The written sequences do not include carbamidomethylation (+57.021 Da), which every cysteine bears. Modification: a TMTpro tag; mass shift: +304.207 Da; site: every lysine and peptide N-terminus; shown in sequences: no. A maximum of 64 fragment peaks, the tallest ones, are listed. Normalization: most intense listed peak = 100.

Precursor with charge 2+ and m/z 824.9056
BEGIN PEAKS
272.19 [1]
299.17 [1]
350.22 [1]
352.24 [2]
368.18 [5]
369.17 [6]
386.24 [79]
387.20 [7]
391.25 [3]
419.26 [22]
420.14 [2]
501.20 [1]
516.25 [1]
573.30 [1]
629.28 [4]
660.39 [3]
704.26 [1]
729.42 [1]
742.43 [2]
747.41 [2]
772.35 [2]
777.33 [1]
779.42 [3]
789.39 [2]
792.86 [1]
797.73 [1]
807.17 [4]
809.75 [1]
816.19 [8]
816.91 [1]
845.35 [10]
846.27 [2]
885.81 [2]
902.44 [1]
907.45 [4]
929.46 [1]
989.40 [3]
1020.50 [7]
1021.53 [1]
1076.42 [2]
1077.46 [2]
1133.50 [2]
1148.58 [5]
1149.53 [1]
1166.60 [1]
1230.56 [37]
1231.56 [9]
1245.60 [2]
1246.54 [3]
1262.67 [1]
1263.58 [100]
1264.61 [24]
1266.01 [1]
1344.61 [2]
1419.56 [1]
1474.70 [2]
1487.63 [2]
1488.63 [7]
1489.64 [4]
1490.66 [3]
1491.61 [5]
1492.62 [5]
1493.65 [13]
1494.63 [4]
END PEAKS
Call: NPGSSCIGADPNR
Confidence: secure, 99%
Precursor mass error: +0.4 ppm
Share of listed intensity explained: 78%
Cleavages seen: 10 of 12
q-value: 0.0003
Order taken from the database: G3-S4, P11-N12
Fragment assignments:
y3+ 386.24
y4+ 501.20
y6+ 629.28
y9+ 989.40
y11+ 1133.50
y12+ 1230.56
b1+ 419.26
b4+ 660.39
b5+ 747.41
b6+ 907.45
b7+ 1020.50
b8+ 1077.46
b9+ 1148.58
b10+ 1263.58
b12+ 1474.70
y3-H2O+ 368.18
y3-NH3+ 369.17
b10-NH3+ 1246.54
a1+ 391.25
precursor-H2O++ 816.19
y3+ M+1 387.20
b1+ M+1 420.14
b7+ M+1 1021.53
b9+ M+1 1149.53
y12+ M+1 1231.56
b10+ M+1 1264.61

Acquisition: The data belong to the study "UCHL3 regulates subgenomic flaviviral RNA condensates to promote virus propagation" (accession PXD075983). Taxonomy: Homo sapiens. Conditions of this sample: strain: HEK293; material: streptavidin pulldown of cell lysate; extract: biotinylated proteins (BASU proximity labelling, streptavidin enrichment); mixed conditions: ZIKV sfRNA-BoxB or control RNA motif, Zika virus or mock infection. Digestion: trypsin. MS2 spectra: CID, acquired on Q Exactive HF. Fragment m/z values are accurate only to about 0.5.